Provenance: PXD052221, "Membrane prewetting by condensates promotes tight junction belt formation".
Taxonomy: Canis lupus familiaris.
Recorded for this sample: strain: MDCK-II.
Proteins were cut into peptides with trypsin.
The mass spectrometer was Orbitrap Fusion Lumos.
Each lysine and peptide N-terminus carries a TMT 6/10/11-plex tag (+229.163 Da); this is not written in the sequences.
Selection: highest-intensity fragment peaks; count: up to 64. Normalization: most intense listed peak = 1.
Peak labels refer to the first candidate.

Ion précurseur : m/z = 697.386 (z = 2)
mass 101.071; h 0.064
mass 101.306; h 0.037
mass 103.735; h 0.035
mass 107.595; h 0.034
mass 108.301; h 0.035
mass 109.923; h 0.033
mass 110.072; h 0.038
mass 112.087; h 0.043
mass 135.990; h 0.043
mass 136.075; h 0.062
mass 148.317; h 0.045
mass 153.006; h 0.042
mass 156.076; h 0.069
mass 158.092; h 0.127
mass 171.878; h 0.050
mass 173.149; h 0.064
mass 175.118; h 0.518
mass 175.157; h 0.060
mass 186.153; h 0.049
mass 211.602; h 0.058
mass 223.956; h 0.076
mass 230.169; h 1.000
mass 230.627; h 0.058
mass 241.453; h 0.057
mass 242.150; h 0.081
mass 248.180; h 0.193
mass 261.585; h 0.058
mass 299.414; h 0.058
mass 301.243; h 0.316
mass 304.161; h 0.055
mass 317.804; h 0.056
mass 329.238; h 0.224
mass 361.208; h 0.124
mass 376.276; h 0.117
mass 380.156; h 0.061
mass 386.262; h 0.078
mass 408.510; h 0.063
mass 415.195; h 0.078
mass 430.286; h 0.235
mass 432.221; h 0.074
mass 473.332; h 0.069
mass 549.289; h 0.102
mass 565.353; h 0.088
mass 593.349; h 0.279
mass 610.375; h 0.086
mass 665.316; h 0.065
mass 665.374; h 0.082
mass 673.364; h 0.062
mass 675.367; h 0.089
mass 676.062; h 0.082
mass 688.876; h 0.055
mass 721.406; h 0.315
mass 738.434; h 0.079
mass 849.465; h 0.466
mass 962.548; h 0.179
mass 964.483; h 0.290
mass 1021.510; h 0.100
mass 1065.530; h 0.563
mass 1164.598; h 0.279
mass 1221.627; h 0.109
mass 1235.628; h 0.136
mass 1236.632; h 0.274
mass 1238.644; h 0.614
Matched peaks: 101.071 immonium Q, 112.087 immonium R-NH3, 136.075 immonium Y, 158.092 y1-NH3, 175.118 y1, 230.169 cleaved tag, 242.150 QL internal, 301.243 a1, 304.161 y2, 329.238 b1, 415.195 y3-NH3, 430.286 b2, 432.221 y3, 565.353 a3, 593.349 b3, 673.364 y5, 688.876 parent-NH3++, 721.406 b4, 849.465 b5, 962.548 b6, 964.483 y7, 1065.530 y8
Best candidate: VTYQQLQER
Confidence: 0.99
Modifications: only the fixed ones; Formula: C58[13C]4H101N16[15N]O19; Calculated mass: 1392.7564 Da; Explained intensity: 57%; Bond coverage: 8 of 8; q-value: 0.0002; Measured neutral mass: 1392.757 Da; Order not shown by the fragments: none